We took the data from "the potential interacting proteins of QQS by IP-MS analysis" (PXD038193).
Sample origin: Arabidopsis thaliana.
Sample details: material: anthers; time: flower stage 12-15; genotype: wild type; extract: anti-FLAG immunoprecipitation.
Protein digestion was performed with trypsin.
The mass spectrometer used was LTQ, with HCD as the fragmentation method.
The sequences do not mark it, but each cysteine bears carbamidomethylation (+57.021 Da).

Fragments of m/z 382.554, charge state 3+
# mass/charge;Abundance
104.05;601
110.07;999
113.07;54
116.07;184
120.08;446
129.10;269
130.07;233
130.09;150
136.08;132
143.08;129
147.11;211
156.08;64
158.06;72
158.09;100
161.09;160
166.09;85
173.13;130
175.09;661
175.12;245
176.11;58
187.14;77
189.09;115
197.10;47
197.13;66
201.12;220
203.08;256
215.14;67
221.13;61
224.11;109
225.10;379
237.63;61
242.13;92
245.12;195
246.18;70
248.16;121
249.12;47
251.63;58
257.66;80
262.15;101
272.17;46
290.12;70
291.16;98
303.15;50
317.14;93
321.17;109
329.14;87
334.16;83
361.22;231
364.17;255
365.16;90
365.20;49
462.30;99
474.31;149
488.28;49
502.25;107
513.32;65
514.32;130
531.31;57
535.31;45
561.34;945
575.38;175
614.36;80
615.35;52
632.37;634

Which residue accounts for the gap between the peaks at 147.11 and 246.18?
The two peaks differ by 99.07; this matches valine (V), residue mass 99.07.

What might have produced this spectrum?
HNLHIVGEVK
Certainty: almost certain

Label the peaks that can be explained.
147.11 [y1]; 246.18 [y2]; 531.31 [y5]; 365.20 [b3]; 502.25 [b4]; 251.63 [b4^2]; 129.10 [y1-H2O]; 130.09 [y1-NH3]; 224.11 [a2]; 110.07 [immonium H]

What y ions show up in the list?
y1, y2 and y5.